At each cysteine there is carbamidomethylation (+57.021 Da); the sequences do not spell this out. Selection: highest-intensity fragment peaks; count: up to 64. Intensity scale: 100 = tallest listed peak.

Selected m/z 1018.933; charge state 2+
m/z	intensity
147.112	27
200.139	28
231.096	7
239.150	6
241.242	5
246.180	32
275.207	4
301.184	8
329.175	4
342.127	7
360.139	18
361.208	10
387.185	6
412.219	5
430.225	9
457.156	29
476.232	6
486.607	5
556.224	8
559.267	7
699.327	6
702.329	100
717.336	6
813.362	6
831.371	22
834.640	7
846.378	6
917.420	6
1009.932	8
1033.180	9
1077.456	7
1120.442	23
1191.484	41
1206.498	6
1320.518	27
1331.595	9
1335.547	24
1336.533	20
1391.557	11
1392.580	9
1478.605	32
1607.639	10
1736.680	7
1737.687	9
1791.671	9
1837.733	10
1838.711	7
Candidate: AKTEESAEACEEPEDDVK
Confidence: near certain, 99%
Bond coverage: 15 of 17
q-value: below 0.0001
Protein match: ATP-dependent RNA helicase DDX18 (Ddx18, Q8K363)
Protein positions: 129-146
Species: Mus musculus
Residues whose order the peaks leave open: A1-K2, P13-E14
Marked peaks: 147.112 y1, 246.180 y2, 361.208 y3, 476.232 y4, 702.329 y6, 831.371 y7, 1120.442 y9, 1191.484 y10, 1320.518 y11, 1391.557 y12, 1478.605 y13, 1607.639 y14, 1736.680 y15, 1837.733 y16, 200.139 b2, 301.184 b3, 430.225 b4, 559.267 b5, 717.336 b7, 846.378 b8, 917.420 b9, 1077.456 b10, 1206.498 b11, 1335.547 b12, 1791.671 b16, 813.362 y7-H2O, 412.219 b4-H2O, 699.327 b7-H2O, 1009.932 prec-H2O^2, 231.096 int. TE, 342.127 int. PED, 360.139 int. TEE, 457.156 int. PEDD, 556.224 int. PEDDV, 1737.687 y15 13C

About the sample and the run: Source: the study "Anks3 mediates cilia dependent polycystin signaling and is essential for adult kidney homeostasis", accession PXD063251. Species of origin: Mus musculus. Recorded for this sample: strain: Pkd1 flox/flox; Pax8rtTA; TetOCre; material: primary kidney cell culture; extract: anti-Anks3 immunoprecipitate, 75 kDa gel band. Proteolytic enzyme: trypsin. Measurements were performed with Q Exactive Plus as the instrument.